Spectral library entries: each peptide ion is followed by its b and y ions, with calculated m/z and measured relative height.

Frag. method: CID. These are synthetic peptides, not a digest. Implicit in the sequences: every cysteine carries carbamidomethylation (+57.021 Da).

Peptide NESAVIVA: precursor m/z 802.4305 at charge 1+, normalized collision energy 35
<pre>
x=713.38 y=100.0 b7
x=614.31 y=94.0 b6
x=501.23 y=28.0 b5
x=402.16 y=4.0 b4
x=401.28 y=3.0 y4
x=559.34 y=2.0 y6
</pre>

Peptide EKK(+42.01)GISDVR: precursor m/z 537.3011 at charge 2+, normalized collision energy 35
<pre>
x=274.19 y=100.0 y2
x=800.41 y=70.0 b7
x=816.46 y=25.0 y7
x=646.35 y=23.0 y6
x=472.78 y=19.0 y8²⁺
x=428.25 y=13.0 b3
x=476.25 y=12.0 y4
x=175.12 y=7.0 y1
x=258.14 y=5.0 b2
x=408.73 y=5.0 y7²⁺
x=944.55 y=5.0 y8
x=589.33 y=4.0 y5
x=389.21 y=3.0 y3
x=450.25 y=3.0 b8²⁺
x=485.27 y=3.0 b4
x=598.36 y=3.0 b5
x=685.39 y=3.0 b6
x=899.48 y=3.0 b8
x=343.20 y=2.0 b6²⁺
x=400.71 y=2.0 b7²⁺
</pre>

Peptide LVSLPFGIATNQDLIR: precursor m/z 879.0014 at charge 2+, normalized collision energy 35
<pre>
x=1344.73 y=100.0 y12
x=672.87 y=81.0 y12²⁺
x=930.50 y=53.0 y8
x=859.46 y=23.0 y7
x=1100.61 y=19.0 y10
x=729.41 y=16.0 y13²⁺
x=772.93 y=13.0 y14²⁺
x=758.42 y=12.0 y6
x=827.50 y=10.0 b8
x=1043.58 y=8.0 y9
x=1247.67 y=6.0 y11
x=516.31 y=4.0 y4
x=644.37 y=4.0 y5
x=1544.84 y=4.0 y14
x=300.19 y=3.0 b3
x=413.28 y=3.0 b4
x=714.42 y=3.0 b7
x=1582.88 y=3.0 b15
x=401.29 y=2.0 y3
x=657.40 y=2.0 b6
x=898.54 y=2.0 b9
x=1241.69 y=2.0 b12
x=1356.72 y=2.0 b13
x=288.20 y=1.0 y2
x=999.59 y=1.0 b10
x=1113.63 y=1.0 b11
x=1457.81 y=1.0 y13
x=1469.80 y=1.0 b14
</pre>

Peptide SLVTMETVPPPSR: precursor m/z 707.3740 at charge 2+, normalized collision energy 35
<pre>
x=553.31 y=100.0 y5
x=861.44 y=33.0 b8
x=652.38 y=5.0 y6
x=456.26 y=4.0 y4
x=661.32 y=3.0 b6
x=753.43 y=3.0 y7
x=762.37 y=3.0 b7
x=882.47 y=3.0 y8
x=958.49 y=2.0 b9
x=1114.56 y=2.0 y10
x=359.20 y=1.0 y3
x=557.78 y=1.0 y10²⁺
x=607.32 y=1.0 y11²⁺
x=1013.51 y=1.0 y9
x=1055.54 y=1.0 b10
</pre>

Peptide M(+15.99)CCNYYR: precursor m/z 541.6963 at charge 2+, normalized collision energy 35
<pre>
x=775.32 y=100.0 y5
x=501.25 y=80.0 y3
x=338.18 y=60.0 y2
x=615.29 y=54.0 y4
x=308.07 y=28.0 b2
x=468.10 y=28.0 b3
x=745.21 y=20.0 b5
x=175.12 y=19.0 y1
x=935.35 y=18.0 y6
x=908.27 y=11.0 b6
x=582.15 y=7.0 b4
x=388.16 y=6.0 y5²⁺
</pre>

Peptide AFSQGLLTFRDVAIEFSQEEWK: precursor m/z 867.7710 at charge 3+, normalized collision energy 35
<pre>
x=824.94 y=100.0 b15²⁺
x=1228.10 y=83.0 b21²⁺
x=953.44 y=77.0 y7
x=1082.48 y=67.0 y8
x=1135.06 y=66.0 b20²⁺
x=806.37 y=63.0 y6
x=703.88 y=54.0 b13²⁺
x=942.96 y=46.0 y15²⁺
x=1070.54 y=43.0 b19²⁺
x=760.42 y=39.0 b14²⁺
x=1195.56 y=37.0 y9
x=1192.10 y=36.0 y20²⁺
x=1084.55 y=33.0 y18²⁺
x=719.34 y=32.0 y5
x=898.47 y=30.0 b16²⁺
x=941.99 y=28.0 b17²⁺
x=1266.60 y=25.0 y10
x=668.36 y=23.0 b12²⁺
x=999.50 y=22.0 y16²⁺
x=591.28 y=21.0 y4
x=892.44 y=20.0 y14²⁺
x=818.44 y=17.0 b8
x=1406.74 y=16.0 b13
x=1148.58 y=14.0 y19²⁺
x=333.19 y=13.0 y2
x=1006.02 y=13.0 b18²⁺
x=462.23 y=12.0 y3
x=618.82 y=11.0 b11²⁺
x=1335.71 y=10.0 b12
x=1519.83 y=9.0 b14
x=598.29 y=8.0 y9²⁺
x=604.31 y=7.0 b6
x=633.80 y=7.0 y10²⁺
x=1121.61 y=7.0 b10
x=740.85 y=6.0 y12²⁺
x=683.34 y=5.0 y11²⁺
x=965.51 y=5.0 b9
x=1056.04 y=5.0 y17²⁺
x=477.22 y=4.0 y7²⁺
x=561.31 y=4.0 b10²⁺
x=717.39 y=4.0 b7
x=1648.87 y=4.0 b15
x=541.74 y=3.0 y8²⁺
x=1236.64 y=3.0 b11
x=1365.67 y=3.0 y11
x=434.20 y=2.0 b4
x=491.22 y=2.0 b5
x=1265.63 y=2.0 y21²⁺
x=360.17 y=1.0 y5²⁺
</pre>

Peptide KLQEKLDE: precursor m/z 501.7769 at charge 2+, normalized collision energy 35
<pre>
x=428.25 y=100.0 b7²⁺
x=874.45 y=42.0 y7
x=437.73 y=35.0 y7²⁺
x=761.37 y=26.0 y6
x=740.47 y=21.0 b6
x=263.09 y=19.0 y2
x=633.31 y=14.0 y5
x=627.38 y=13.0 b5
x=242.19 y=7.0 b2
x=370.24 y=7.0 b3
x=855.49 y=7.0 b7
x=376.17 y=4.0 y3
x=148.06 y=3.0 y1
</pre>